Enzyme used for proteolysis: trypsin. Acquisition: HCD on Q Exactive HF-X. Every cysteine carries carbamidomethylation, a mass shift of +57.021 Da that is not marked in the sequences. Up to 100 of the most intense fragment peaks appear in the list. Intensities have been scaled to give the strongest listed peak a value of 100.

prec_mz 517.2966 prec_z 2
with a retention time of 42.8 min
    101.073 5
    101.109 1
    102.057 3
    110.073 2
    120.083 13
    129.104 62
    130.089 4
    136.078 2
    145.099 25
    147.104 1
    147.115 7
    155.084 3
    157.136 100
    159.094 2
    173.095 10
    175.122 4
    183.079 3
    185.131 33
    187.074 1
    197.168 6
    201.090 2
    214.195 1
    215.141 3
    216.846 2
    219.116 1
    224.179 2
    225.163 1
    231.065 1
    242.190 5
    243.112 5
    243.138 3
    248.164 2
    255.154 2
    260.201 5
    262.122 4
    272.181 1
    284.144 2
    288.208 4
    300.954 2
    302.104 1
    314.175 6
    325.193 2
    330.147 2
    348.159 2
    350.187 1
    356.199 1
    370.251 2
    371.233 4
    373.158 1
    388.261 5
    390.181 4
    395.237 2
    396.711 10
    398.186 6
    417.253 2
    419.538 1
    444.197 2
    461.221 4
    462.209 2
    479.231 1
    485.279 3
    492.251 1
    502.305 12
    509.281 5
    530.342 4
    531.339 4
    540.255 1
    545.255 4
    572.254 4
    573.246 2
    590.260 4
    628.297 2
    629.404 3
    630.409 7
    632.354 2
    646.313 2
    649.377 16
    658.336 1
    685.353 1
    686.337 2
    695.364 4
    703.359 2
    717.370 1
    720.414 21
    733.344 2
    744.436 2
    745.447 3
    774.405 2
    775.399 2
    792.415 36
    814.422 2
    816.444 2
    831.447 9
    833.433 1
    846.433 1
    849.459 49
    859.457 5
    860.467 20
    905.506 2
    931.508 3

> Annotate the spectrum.
* 157.136 = a2
* 129.104 = y1-H2O
* 849.459 = y7
* 185.131 = b2
* 720.414 = y6
* 649.377 = y5
* 120.083 = immonium F
* 502.305 = y4
* 173.095 = EA-CO internal
* 831.447 = y7-H2O
* 147.115 = y1
* 314.175 = b3
* 101.073 = immonium Q
* 243.112 = NQ internal
* 388.261 = y3
* 260.201 = y2
* 461.221 = AFNQ internal
* 130.089 = y1-NH3
* 371.233 = y3-NH3
* 390.181 = FNQ internal
* 262.122 = FN internal
* 215.141 = IE-CO internal
* 485.279 = y4-NH3
* 243.138 = IE internal
* 183.079 = EA-H2O internal
* 102.057 = immonium E
* 632.354 = y5-NH3
* 201.090 = EA internal
* 325.193 = y5^2
* 330.147 = EAF-H2O internal
* 370.251 = y3-H2O
* 348.159 = EAF internal
* 356.199 = NQL internal
* 101.109 = immonium K
* 219.116 = AF internal

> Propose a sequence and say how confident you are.
AIEAFNQLK - 99%
Apparently also in the isolation window: KIPWNFTK [z=2] - b2 242.190, y2 248.164, y3 395.237, y4 509.281, y5 695.364, y6 792.415, y7 905.506